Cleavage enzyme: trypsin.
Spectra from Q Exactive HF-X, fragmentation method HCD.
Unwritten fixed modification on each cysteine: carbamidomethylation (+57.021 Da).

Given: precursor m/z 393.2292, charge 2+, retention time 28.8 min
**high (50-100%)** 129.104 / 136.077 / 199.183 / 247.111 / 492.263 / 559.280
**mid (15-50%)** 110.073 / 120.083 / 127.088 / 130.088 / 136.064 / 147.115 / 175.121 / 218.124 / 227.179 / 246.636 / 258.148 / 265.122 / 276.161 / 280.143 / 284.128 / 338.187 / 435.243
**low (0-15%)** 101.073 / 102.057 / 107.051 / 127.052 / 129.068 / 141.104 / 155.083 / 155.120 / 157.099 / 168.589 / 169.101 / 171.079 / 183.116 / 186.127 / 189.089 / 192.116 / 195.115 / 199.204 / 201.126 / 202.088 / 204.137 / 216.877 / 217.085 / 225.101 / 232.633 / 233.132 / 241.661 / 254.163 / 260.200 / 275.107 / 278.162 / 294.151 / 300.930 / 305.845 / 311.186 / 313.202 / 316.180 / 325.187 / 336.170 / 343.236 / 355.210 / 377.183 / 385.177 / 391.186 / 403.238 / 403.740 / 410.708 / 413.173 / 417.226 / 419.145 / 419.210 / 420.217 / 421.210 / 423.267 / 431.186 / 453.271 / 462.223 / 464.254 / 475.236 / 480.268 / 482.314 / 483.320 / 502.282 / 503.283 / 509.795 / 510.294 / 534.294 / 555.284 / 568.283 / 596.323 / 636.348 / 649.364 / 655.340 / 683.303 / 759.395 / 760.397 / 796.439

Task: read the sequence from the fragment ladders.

The neutral mass calculated from the precursor m/z 393.2292 and charge 2+ is 784.444 Da.

y ions: C-terminus first, starting mass water plus a proton (19.018):
y1 147.115: +128.097 = K
y2 276.161: +129.046 = E
y3 391.186: +115.025 = D
y4 462.223: +71.037 = A
y5 559.280: +97.057 = P
Subtract the last y ion from the whole peptide (MH+): 226.17 = a mass that would fit L/I + L/I

In the b series, reading runs from the N-terminus and begins at a proton (1.007):
b2 227.179: +226.172 = a mass that would fit L/I + L/I
b 510.294: +283.115 = a gap that may be P + W (this step gives no order)
From the last b ion to the whole peptide (MH+, less water): 257.15 = a gap that may be E + K, or R + T (this step gives no order)

From these steps alone: [gap 226.172]PADEK.

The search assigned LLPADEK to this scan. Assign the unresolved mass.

LL weighs 226.168, for the gap of 226.172.
The whole peptide comes to 784.433 Da, against 784.444 measured.

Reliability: 99%
Peak labels: {"102.057": "immonium E", "129.104": "y1-H2O", "130.088": "y1-NH3", "147.115": "y1", "199.183": "a2", "227.179": "b2", "258.148": "y2-H2O", "276.161": "y2", "280.143": "y5²⁺", "284.128": "internal PAD", "391.186": "y3", "413.173": "internal PADE", "462.223": "y4", "510.294": "b5", "559.280": "y5", "655.340": "y6-NH3"}